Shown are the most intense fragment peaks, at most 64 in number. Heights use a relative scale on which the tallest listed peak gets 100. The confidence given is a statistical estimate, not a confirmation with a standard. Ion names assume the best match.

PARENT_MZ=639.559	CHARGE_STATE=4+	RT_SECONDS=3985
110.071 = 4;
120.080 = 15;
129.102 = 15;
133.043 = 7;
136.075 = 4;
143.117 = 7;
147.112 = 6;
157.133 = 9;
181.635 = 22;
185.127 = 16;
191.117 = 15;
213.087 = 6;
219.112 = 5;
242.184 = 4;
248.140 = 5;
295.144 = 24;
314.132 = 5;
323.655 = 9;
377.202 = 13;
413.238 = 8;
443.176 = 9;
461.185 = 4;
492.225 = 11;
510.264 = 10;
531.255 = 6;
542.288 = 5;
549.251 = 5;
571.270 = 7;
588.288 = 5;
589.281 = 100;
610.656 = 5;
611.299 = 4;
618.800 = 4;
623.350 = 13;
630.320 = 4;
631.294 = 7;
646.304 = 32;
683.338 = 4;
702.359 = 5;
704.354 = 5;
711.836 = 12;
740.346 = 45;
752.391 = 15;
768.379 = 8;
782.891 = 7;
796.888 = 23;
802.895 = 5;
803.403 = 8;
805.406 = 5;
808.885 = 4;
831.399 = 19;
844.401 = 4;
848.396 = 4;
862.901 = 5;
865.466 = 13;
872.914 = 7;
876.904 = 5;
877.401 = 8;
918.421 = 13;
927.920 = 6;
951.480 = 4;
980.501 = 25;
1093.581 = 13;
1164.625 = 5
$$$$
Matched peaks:
y_1 +K	147.112
y_3 +TE	377.202
y_4 +D	492.225
y_5 +P	589.281
y_5++	295.144
y_6 +L	702.359
b_2 +AF	219.112
b_6	704.354
b_10++	618.800
b_12++ +AD(cam)	740.346
b_13++ +I	796.888
b_14++ +C(cam)	876.904
y_1-H2O	129.102
y_5-H2O	571.270
b_15-H2O++	918.421
a_2	191.117
PD internal	213.087
KL internal	242.184
PDT internal	314.132
PDTE internal	443.176
imm(H)	110.071
imm(F)	120.080
imm(C(cam))	133.043
b_14++ iso1	877.401
Candidate: AFDEKLFTFHAD(cam)IC(cam)TLPDTEK
Confidence in the match: 40%
Runners-up: AFDEKLFTFH(cam)ADIC(cam)TLPDTEK (20%)
Too few site-determining ions to place the modification firmly.

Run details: organism=Mus musculus. Recorded for this sample: material: keratinocytes; genotype: Cre-inducible TurboID-MAP3K1 transgenic. Digest: trypsin. Fragmentation: HCD; instrument: Orbitrap Eclipse.